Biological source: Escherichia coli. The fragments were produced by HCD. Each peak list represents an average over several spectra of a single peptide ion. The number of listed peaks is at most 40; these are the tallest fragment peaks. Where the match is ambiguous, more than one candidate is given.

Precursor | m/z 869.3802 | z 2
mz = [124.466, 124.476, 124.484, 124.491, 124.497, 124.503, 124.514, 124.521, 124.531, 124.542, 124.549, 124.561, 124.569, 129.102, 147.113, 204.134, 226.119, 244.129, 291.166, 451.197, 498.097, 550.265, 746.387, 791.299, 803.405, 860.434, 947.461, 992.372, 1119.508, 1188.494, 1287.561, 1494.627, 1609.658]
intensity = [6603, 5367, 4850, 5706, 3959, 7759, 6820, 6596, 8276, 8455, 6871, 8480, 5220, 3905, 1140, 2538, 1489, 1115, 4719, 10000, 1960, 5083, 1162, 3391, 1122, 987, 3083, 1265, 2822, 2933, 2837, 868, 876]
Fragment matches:
451.197 → y4
550.265 → y5
291.166 → y3
129.102 → y1-H2O
791.299 → b7
947.461 → y10
1188.494 → b12
1287.561 → b13
1119.508 → y12
204.134 → y2
226.119 → b2-H2O
992.372 → b10
746.387 → y7
147.113 → y1
803.405 → y8
244.129 → b2
860.434 → y9
1609.658 → y16
1494.627 → y15
Shortlist:
1. KDSC(+57.02)QGDSGGPVVC(+57.02)SGK 0.99
Intensity explained: 37%
Backbone bonds with an ion: 12 of 16